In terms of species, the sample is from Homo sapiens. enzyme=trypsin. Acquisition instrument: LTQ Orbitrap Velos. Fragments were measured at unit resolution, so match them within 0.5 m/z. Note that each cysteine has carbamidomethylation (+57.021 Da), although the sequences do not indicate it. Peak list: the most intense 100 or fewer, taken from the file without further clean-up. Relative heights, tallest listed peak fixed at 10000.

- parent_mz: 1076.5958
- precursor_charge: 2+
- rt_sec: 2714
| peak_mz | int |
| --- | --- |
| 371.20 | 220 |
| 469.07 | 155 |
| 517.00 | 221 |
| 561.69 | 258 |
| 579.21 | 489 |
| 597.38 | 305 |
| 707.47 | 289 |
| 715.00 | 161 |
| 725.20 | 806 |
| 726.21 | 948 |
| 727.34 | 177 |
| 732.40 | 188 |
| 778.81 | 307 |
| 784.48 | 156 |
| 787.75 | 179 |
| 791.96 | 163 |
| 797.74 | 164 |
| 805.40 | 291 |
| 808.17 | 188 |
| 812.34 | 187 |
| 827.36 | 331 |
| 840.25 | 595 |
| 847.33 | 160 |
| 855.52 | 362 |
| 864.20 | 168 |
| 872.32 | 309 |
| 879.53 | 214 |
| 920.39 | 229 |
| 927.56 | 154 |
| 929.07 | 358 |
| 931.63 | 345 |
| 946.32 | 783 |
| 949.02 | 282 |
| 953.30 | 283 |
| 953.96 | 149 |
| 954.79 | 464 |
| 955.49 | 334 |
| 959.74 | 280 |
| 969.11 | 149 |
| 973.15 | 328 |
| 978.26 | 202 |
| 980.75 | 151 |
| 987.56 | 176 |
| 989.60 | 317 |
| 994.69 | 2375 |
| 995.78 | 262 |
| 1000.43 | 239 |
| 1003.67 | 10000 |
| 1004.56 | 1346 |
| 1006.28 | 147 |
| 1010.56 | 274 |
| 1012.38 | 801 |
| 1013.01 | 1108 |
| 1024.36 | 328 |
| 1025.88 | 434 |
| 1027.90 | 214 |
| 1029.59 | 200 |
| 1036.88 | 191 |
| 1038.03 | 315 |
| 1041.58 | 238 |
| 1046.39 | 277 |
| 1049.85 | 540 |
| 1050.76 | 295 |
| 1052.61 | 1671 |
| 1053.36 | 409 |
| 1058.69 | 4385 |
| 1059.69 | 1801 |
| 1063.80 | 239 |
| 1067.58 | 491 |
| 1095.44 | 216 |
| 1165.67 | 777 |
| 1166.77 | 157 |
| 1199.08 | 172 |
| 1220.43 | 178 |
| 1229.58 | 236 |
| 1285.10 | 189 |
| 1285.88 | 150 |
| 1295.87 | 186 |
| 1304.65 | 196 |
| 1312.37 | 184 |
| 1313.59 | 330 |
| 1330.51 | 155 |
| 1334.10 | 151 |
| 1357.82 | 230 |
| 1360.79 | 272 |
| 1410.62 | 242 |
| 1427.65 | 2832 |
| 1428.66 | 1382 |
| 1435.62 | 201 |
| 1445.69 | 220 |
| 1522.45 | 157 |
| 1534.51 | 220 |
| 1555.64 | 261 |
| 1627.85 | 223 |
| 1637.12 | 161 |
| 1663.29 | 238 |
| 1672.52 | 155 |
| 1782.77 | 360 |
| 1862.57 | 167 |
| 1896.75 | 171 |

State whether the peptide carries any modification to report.
No, nothing to report.

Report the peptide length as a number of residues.
A total of 18 residues.

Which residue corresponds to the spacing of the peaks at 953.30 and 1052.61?
Gap 99.31: valine (V), residue mass 99.07.

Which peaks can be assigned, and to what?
{"725.20": "y6", "827.36": "y14++", "949.02": "y16++ +DK", "371.20": "b3 +VRD", "726.21": "b6 +KLN", "953.30": "b8 +NL", "1052.61": "b9 +V", "1165.67": "b10 +L", "1427.65": "b12 +FD", "1555.64": "b13 +K", "1003.67": "b17++", "579.21": "y5-H2O", "1410.62": "b12-NH3", "1067.58": "precursor-H2O++", "727.34": "b6 M+1", "1166.77": "b10 M+1", "1428.66": "b12 M+1"}

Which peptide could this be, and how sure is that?
VRDKLNNLVLFDKATYDK
Posterior probability: 0.99
Close rivals: nothing close

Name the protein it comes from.
Small ribosomal subunit protein eS25 (RPS25, P62851), residues 40 to 57.

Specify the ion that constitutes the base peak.
That's b17++ at m/z 1003.67, in other words the first 17 residues (VRDKLNNLVLFDKATYD), charge 2+.